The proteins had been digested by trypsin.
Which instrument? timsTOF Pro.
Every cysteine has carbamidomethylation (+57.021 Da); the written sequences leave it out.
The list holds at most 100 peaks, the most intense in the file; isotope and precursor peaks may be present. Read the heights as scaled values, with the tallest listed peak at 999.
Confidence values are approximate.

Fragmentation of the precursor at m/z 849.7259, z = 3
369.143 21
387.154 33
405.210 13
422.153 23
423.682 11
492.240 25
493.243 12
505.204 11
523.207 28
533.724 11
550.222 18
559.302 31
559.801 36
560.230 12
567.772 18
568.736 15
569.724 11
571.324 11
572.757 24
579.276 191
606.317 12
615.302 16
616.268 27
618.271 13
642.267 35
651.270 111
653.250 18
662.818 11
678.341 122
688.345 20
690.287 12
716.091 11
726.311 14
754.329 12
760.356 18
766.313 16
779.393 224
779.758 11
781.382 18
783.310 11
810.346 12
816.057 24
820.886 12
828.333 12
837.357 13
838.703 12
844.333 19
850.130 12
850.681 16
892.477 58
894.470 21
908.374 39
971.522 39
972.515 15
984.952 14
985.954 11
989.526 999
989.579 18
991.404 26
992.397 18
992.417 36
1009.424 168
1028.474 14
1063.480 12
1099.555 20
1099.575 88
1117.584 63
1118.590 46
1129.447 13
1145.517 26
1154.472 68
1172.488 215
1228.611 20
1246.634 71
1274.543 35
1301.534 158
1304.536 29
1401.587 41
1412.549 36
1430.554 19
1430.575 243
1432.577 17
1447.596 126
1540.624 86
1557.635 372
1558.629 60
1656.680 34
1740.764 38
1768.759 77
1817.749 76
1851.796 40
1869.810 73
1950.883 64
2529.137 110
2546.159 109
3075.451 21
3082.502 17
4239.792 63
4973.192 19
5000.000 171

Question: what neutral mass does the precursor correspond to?
Result 2546.156 Da; calc: (m/z − 1.00728) × 3.

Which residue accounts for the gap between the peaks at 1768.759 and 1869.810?
The gap amounts to 101.051; the matching residue is threonine (T) at residue mass 101.048.

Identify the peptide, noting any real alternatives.
TDRENYETYEEQPLTVSSTER [secure]

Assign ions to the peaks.
405.21 y3, 492.24 y4, 579.28 y5, 678.34 y6, 779.39 y7, 892.48 y8, 989.53 y9, 1117.58 y10, 559.30 y10(2+), 1246.63 y11, 688.35 y12(2+), 616.27 b5, 908.37 b7, 1009.42 b8, 1172.49 b9, 1301.53 b10, 651.27 b10(2+), 1430.58 b11, 828.33 b13(2+), 1768.76 b14, 1869.81 b15, 984.95 b16(2+), 1028.47 b17(2+), 971.52 y9-H2O, 1099.58 y10-H2O, 1228.61 y11-H2O, 615.30 y11-NH3(2+), 991.40 b8-H2O, 992.42 b8-NH3, 1154.47 b9-H2O, 642.27 b10-H2O(2+), 1412.55 b11-H2O, 1540.62 b12-H2O, 1851.80 b15-H2O, 1950.88 b16-H2O, 1063.48 b18-NH3(2+), 369.14 internal EEQ-H2O, 387.15 internal EEQ, 523.21 internal ETYE, 493.24 y4 M+1, 559.80 y10(2+) M+1, 1118.59 y10 M+1

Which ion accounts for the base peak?
Ion y9 is the peak at m/z 989.526: the last 9 residues (PLTVSSTER), charge 1+.

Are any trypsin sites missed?
Missed after R3; count 1.

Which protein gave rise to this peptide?
cAMP-dependent protein kinase (EDS130_LOCUS2893, A0A813Q6I3, Adineta ricciae), residues 446 to 466 (shared; other genes: 6).

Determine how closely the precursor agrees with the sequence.
Calculated m/z 849.7209 implies an error of +5.9 ppm.